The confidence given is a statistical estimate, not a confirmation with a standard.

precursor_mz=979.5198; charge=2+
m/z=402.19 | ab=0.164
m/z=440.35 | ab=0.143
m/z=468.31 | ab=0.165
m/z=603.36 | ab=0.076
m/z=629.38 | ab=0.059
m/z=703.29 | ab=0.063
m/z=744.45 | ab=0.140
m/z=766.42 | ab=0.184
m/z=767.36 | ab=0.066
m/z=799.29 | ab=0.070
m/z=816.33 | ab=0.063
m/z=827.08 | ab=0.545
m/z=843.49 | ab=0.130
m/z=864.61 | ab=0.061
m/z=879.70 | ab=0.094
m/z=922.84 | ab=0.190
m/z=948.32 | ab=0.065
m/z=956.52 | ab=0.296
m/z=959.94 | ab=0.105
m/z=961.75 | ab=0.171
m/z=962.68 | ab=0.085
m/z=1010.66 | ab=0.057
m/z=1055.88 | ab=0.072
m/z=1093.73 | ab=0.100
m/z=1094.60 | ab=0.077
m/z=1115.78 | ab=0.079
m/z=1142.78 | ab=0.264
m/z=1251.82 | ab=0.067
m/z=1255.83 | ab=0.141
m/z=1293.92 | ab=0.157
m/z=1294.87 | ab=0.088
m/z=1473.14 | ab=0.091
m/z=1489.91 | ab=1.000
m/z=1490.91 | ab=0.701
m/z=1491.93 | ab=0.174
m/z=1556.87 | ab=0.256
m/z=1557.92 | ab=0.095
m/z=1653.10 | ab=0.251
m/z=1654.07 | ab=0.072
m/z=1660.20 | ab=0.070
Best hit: (cam)-FTPNWLSVLVDNLPGTK
Posterior probability: 0.70
Alternative assignments: none
Fragment ions: 402.19 = y4, 629.38 = y6, 744.45 = y7, 843.49 = y8, 956.52 = y9, 1055.88 = y10, 1142.78 = y11, 1255.83 = y12, 1653.10 = y15, 827.08 = y15++, 703.29 = b5, 816.33 = b6, 1115.78 = b9, 1556.87 = b13, 799.29 = b6-NH3, 1557.92 = b13 iso1

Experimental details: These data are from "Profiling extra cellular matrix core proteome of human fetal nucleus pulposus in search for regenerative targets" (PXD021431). Organism: Homo sapiens. Experimental condition: material: nucleus pulposus tissue; extract: total protein (RIPA and 2% SDS), SDS-PAGE pre-fractionated. Protease used: trypsin. Acquisition: CID on LTQ Orbitrap Velos. Expect fragment mass errors of up to 0.5 m/z.